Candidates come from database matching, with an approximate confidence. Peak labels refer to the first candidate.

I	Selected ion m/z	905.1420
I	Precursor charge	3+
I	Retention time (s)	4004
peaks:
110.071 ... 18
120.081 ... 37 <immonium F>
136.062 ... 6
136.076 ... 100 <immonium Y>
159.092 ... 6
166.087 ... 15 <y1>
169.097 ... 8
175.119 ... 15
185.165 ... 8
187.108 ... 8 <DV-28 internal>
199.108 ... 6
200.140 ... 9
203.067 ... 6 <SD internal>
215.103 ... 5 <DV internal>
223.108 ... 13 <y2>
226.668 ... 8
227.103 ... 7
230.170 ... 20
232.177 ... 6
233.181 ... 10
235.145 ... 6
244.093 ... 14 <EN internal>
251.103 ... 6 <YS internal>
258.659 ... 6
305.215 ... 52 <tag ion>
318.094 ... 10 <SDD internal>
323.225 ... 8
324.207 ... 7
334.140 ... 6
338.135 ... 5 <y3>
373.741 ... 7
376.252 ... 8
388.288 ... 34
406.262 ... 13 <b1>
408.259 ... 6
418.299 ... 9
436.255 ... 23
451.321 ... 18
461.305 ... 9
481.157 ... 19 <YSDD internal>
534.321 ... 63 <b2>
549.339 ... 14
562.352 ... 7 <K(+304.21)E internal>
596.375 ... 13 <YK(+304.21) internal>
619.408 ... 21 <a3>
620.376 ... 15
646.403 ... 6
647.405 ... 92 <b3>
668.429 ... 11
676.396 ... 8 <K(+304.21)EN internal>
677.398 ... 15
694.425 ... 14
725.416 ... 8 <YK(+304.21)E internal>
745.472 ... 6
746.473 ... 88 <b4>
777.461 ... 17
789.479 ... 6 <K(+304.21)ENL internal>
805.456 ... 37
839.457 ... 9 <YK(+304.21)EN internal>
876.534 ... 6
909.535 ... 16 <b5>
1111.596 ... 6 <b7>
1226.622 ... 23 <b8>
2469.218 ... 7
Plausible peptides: {"(+304.21)-TQIVYSDDVYK(+304.21)ENLVDGF": "99%"}
Elemental formula: C111[13C]14H191N23[15N]4O39
Calculated mass: 2712.4144 Da
Error: -3.8 ppm
Source protein: Negative elongation factor E (NELFE, P18615)
Neutral mass: 2712.404 Da

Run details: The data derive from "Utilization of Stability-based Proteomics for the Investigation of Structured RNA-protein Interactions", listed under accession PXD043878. Species sampled: Homo sapiens. The digesting enzyme was trypsin. Fragmentation was carried out by HCD, with Orbitrap Exploris 480 as the instrument.